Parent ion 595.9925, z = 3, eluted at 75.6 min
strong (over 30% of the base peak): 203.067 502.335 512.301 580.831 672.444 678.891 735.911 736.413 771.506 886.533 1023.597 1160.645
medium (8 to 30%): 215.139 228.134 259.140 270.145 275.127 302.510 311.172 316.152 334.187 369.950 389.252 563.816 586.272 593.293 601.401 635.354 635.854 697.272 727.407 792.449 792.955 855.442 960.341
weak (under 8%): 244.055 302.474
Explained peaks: [(203.07, "b2+"), (215.14, "internal-LT"), (228.13, "internal-LN"), (259.14, "y2-NH3+"), (275.13, "internal-HH"), (311.17, "internal-NPV"), (316.15, "b3+"), (334.19, "internal-PVH"), (389.25, "y3+"), (502.34, "y4+"), (512.30, "y9++"), (580.83, "y10++"), (586.27, "internal-PVHHD"), (593.29, "b11++"), (601.40, "y5+"), (672.44, "y6+"), (678.89, "y12++"), (727.41, "y13-NH3++"), (735.91, "y13++"), (736.41, "y13++ M+1"), (771.51, "y7+"), (792.45, "y14++"), (792.96, "y14++ M+1"), (886.53, "y8+"), (1023.60, "y9+"), (1160.65, "y10+")]
Candidates, best first:
#1 SDLNPVHHDVAVLLTR [99%]
Mods: none
Elemental formula: C78H128N24O24
Precursor error: +1.3 ppm
Backbone bonds with an ion: 11 of 15
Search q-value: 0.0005
Protein match: A disintegrin and metalloproteinase with thrombospondin motifs 12 (ADAMTS12, P58397)
Protein's organism: Homo sapiens

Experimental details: Species: Homo sapiens. The sample: method: label-free LC-MS/MS, Q Exactive HF-X. The proteins were cleaved with trypsin. For these spectra the fragmentation method was HCD.